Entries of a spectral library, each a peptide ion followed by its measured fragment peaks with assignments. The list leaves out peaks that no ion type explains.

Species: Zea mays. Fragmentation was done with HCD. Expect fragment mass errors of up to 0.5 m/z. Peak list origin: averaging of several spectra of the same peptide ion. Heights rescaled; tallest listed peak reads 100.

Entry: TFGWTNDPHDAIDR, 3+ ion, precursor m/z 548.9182
158.14=7 (y1-NH3+)
221.20=100 (a2+)
306.19=6 (b3+)
363.74=18 (y6++)
403.32=10 (y3+)
464.29=3 (a4+)
474.36=21 (y4+)
577.41=23 (y10++ or b10-H2O++)
589.41=29 (y5+)
590.42=7 (y5+ M+1)
670.54=7 (y11++)
726.48=10 (y6+)
806.52=3 (y7-NH3+)
823.49=69 (y7+)
824.50=22 (y7+ M+1)
1052.55=9 (y9+)
1153.61=10 (y10+)
Assignment confidence: 99%

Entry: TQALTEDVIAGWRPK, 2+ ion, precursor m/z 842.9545
301.20=98 (b3+)
386.30=10 (a4+)
643.48=47 (y5+)
697.50=6 (y6-NH3+)
714.49=66 (y6+)
715.48=18 (y6+ M+1)
728.64=18 (y13++)
742.53=5 (b7-NH3+)
759.42=7 (b7+)
827.61=57 (y7+)
828.61=18 (y7+ M+1)
926.66=47 (y8+)
927.64=19 (y8+ M+1)
1041.66=53 (y9+)
1099.61=16 (b11+)
1170.73=55 (y10+)
1271.77=100 (y11+)
1272.77=47 (y11+ M+1)
1384.87=34 (y12+)
1385.87=20 (y12+ M+1)
1455.90=51 (y13+)
1456.87=33 (y13+ M+1)
Assignment confidence: 99%